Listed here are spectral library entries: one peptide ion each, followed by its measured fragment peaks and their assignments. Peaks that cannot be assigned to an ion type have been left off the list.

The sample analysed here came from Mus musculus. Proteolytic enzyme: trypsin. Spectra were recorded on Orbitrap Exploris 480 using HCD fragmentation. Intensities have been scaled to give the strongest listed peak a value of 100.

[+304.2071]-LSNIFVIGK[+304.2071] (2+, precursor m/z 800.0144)
120.081 37 imm F
202.083 6 int(SN)
305.215 45 cleaved tag
315.168 13 int(SNI)
390.305 32 a1
418.301 52 b1
451.322 51 y1
505.333 30 b2
508.344 99 y2
591.382 12 a3
601.366 11 b3-H2O
619.377 78 b3
621.429 70 y3
704.467 35 a4
720.499 32 y4
732.461 78 b4
851.537 14 a5
867.567 48 y5
879.531 100 b5
950.604 10 a6
978.599 82 b6
980.656 12 y6
1091.684 37 b7
1094.692 9 y7
1148.707 8 b8
1181.728 15 y8
Certainty: high, 99%